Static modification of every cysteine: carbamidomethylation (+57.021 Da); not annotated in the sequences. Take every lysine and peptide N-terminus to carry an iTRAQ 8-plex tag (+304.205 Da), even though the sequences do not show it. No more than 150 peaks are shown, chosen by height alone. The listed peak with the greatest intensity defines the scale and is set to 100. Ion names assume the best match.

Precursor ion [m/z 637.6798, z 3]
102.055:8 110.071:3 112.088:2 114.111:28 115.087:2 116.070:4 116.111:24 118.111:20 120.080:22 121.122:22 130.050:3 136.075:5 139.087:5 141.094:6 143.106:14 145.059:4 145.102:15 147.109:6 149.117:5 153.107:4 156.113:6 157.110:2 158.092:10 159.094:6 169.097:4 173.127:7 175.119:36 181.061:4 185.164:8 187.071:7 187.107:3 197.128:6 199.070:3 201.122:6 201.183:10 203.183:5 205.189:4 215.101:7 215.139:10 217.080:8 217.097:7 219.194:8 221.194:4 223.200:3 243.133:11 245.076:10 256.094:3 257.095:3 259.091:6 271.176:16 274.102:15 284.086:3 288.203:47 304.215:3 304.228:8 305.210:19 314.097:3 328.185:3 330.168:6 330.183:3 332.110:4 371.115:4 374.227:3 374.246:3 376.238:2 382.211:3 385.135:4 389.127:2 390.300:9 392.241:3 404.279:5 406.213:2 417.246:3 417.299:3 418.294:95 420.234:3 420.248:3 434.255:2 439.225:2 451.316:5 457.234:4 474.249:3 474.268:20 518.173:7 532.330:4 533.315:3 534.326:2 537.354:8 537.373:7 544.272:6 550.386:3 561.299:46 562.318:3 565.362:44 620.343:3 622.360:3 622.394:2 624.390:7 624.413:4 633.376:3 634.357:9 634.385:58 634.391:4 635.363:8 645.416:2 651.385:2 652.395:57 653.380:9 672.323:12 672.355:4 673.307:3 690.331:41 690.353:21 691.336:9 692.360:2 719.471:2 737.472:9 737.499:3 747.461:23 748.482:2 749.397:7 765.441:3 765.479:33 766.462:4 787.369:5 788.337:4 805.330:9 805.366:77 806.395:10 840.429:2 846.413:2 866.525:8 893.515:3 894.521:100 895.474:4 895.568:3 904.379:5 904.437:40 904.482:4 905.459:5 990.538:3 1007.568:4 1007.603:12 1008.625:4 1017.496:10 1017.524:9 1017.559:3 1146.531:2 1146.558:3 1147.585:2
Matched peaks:
175.119 → y1+ +R
288.203 → y2+ +I
417.246 → y3+ +E
474.268 → y4+ +G
561.299 → y5+ +S
690.331 → y6+ +E
805.366 → y7+ +D
904.437 → y8+ +V
1017.524 → y9+ +L
1146.558 → y10+ +E
418.294 → b1+ +L
565.362 → b2+ +F
652.395 → b3+ +S
765.479 → b4+ +L
894.521 → b5+ +E
1007.603 → b6+ +L
158.092 → y1-NH3+
271.176 → y2-NH3+
457.234 → y4-NH3+
544.272 → y5-NH3+
672.323 → y6-H2O+
673.307 → y6-NH3+
787.369 → y7-H2O+
788.337 → y7-NH3+
634.385 → b3-H2O+
747.461 → b4-H2O+
390.300 → a1+
537.373 → a2+
624.390 → a3+
866.525 → a5+
145.059 → int(SG)
173.127 → int(SL-CO)
187.071 → int(GE)
187.107 → int(VD-CO)
199.070 → int(ES-H2O)
201.122 → int(SL)
215.101 → int(VD)
215.139 → int(LE-CO)
217.080 → int(ES)
243.133 → int(LE)
245.076 → int(DE)
256.094 → int(ESG-H2O)
274.102 → int(ESG)
314.097 → int(DES-H2O)
328.185 → int(LVD)
332.110 → int(DES)
389.127 → int(DESG)
102.055 → Imm-E
112.088 → Imm-R-NH3
305.210 → cleaved tag
114.111 → reporter ion
116.111 → reporter ion
118.111 → reporter ion
121.122 → reporter ion
691.336 → y6+ iso1
Hits:
  LFSLELVDESGEIR, 99%
Elemental formula: C78[13C]7H139N20[15N]O28
Calculated mass: 1910.0304 Da
Precursor error: -6.7 ppm
Intensity explained: 70%
Neutral mass: 1910.018 Da
Order not fixed by the main ion series: none

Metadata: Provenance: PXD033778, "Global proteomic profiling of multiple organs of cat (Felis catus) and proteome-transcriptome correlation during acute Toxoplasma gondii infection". organism=Felis catus. The sample: time: 7 days post-infection. Digest: trypsin. Acquisition was done on TripleTOF 5600.